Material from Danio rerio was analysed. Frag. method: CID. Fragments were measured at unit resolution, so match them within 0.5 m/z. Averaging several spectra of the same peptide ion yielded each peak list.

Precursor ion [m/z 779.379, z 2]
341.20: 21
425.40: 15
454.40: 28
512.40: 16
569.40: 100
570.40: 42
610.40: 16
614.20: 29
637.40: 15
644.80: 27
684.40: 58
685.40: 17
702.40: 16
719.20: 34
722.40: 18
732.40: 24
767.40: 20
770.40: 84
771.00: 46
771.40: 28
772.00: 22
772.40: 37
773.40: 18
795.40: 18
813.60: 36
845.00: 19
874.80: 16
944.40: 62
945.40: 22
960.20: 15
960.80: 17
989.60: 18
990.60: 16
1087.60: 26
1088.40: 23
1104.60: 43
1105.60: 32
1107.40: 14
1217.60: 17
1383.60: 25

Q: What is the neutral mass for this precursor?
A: 1556.743 Da, calculated as (m/z − 1.00728) × 2.

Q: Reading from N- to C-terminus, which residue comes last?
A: R, arginine.

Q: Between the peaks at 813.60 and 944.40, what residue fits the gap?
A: The separation is 130.80, consistent with methionine (M) at residue mass 131.04.

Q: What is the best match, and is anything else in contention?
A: GVIALC[Carbamidomethyl]MEDGSIHR (confidence 99%)

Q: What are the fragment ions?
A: 425.40 (y(3)), 512.40 (y(4)), 569.40 (y(5)), 684.40 (y(6)), 813.60 (y(7)), 944.40 (y(8)), 1104.60 (y(9)), 1217.60 (y(10)), 644.80 (y(11)²⁺), 341.20 (b(4)), 454.40 (b(5)), 614.20 (b(6)), 989.60 (b(9)), 1383.60 (b(13)), 795.40 (y(7)-H2O), 770.40 (p-H2O²⁺), 570.40 (y(5)+i), 685.40 (y(6)+i), 945.40 (y(8)+i), 1105.60 (y(9)+i)

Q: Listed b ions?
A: b4, b5, b6, b9 and b13.

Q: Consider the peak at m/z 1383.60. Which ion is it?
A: At m/z 1383.60: b(13), corresponding to the first 13 residues (GVIALCMEDGSIH), charge 1+.

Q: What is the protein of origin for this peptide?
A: Succinate dehydrogenase [ubiquinone] flavoprotein subunit, mitochondrial (sdha, Q7ZVF3), residues 230 to 243.